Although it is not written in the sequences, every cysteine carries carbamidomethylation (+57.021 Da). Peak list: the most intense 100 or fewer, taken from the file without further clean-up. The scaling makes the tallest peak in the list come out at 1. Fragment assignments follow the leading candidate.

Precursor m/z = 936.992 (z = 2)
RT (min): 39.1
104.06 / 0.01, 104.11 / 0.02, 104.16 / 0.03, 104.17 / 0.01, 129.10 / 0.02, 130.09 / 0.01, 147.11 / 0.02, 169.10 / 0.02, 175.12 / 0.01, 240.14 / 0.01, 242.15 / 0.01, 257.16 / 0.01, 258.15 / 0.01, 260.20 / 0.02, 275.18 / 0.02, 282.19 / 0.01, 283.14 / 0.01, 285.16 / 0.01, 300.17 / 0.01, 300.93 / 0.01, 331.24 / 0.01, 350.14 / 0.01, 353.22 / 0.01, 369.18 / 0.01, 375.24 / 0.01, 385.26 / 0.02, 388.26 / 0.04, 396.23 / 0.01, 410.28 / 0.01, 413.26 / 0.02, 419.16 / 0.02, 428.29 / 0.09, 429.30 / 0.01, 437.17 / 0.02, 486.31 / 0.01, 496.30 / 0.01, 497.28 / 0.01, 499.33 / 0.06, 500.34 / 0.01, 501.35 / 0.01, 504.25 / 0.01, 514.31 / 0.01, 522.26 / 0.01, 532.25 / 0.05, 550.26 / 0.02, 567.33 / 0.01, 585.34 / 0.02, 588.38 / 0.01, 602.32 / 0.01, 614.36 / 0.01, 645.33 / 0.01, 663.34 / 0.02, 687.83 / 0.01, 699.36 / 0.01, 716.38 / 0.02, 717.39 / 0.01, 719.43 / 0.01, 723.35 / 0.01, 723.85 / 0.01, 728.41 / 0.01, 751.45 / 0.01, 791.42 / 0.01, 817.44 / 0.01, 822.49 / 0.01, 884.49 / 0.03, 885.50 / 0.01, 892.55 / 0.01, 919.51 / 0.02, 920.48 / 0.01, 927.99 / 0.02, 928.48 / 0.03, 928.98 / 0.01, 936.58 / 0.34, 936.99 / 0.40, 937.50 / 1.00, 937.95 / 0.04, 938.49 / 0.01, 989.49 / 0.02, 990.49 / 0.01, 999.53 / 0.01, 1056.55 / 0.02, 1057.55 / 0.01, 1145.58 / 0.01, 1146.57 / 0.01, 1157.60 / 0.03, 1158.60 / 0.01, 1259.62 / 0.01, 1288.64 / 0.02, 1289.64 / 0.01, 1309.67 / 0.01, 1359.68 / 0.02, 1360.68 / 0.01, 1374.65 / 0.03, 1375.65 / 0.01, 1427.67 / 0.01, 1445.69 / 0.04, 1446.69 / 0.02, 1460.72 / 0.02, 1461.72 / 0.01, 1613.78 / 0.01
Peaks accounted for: 129.10 [y1-H2O]; 130.09 [y1-NH3]; 147.11 [y1]; 169.10 [b2-NH3]; 240.14 [int. APA]; 260.20 [y2]; 282.19 [int. PAL]; 283.14 [b3-NH3]; 285.16 [int. GNI]; 300.17 [b3]; 331.24 [y3]; 353.22 [int. APAL]; 385.26 [a4]; 396.23 [b4-NH3]; 410.28 [y4-H2O]; 413.26 [b4]; 428.29 [y4]; 429.30 [y4 M+1]; 486.31 [a5]; 496.30 [b5-H2O]; 497.28 [b5-NH3]; 499.33 [y5]; 500.34 [y5 M+1]; 514.31 [b5]; 567.33 [b6-H2O]; 585.34 [b6]; 614.36 [y6]; 687.83 [b14++]; 699.36 [b7-NH3]; 716.38 [b7]; 717.39 [b7 M+1]; 723.35 [b15++]; 723.85 [b15++ M+1]; 728.41 [y7]; 817.44 [b8]; 884.49 [y9]; 885.50 [y9 M+1]; 927.99 [precursor-H2O++]; 928.48 [precursor-NH3++]; 928.98 [precursor-NH3++ M+1]; 936.99 [precursor++]; 989.49 [b10]; 990.49 [b10 M+1]; 999.53 [y10]; 1056.55 [y11]; 1057.55 [y11 M+1]; 1145.58 [b12]; 1157.60 [y12]; 1158.60 [y12 M+1]; 1259.62 [b13]; 1288.64 [y13]; 1289.64 [y13 M+1]; 1359.68 [y14]; 1360.68 [y14 M+1]; 1374.65 [b14]; 1375.65 [b14 M+1]; 1427.67 [b15-H2O]; 1445.69 [b15]; 1446.69 [b15 M+1]; 1460.72 [y15]; 1461.72 [y15 M+1]; 1613.78 [b17]
First choice: KGNITAMTGDGVNDAPALK [0.99]
PTMs: none | Formula: C78H133N23O28S | Matched intensity: 42% | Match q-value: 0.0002 | Residues the ladder does not order: K1-N3, G11-V12

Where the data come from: Sample conditions: material: bacterial cells; medium: meat simulation medium; time: exponential growth phase. Digestion of the proteins employed trypsin. Fragment spectra were generated by HCD and measured on Q Exactive HF-X.